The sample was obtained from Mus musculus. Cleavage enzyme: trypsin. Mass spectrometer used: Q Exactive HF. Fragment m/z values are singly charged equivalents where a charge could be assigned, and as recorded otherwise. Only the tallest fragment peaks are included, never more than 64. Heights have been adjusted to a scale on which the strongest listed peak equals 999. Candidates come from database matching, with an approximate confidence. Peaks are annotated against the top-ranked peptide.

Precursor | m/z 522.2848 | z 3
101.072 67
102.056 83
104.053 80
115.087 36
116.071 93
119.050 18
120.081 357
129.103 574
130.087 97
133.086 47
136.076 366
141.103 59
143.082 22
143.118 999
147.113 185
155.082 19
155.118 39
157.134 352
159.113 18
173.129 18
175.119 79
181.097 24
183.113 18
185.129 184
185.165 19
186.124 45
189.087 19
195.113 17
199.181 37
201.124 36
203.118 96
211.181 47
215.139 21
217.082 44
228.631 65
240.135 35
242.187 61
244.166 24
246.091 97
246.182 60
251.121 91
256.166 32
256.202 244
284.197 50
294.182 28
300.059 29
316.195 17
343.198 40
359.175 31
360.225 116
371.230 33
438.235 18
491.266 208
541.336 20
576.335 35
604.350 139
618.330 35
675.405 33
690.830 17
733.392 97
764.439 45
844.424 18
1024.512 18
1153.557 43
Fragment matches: 101.07 [Imm-Q], 102.06 [Imm-E], 104.05 [Imm-M], 129.10 [y1-H2O], 130.09 [y1-NH3], 136.08 [Imm-Y], 143.12 [a1], 147.11 [y1], 242.19 [int. LK], 246.09 [int. MN], 246.18 [y2], 256.20 [a2], 284.20 [b2], 343.20 [y3-NH3], 359.18 [int. LMN], 360.23 [y3], 371.23 [int. LKE], 491.27 [y4], 541.34 [b4], 604.35 [y5], 733.39 [y6], 844.42 [y7-NH3], 1024.51 [y8], 1153.56 [y9]
Sequence: (cam)-LLKEYQELMNVK, probability 0.70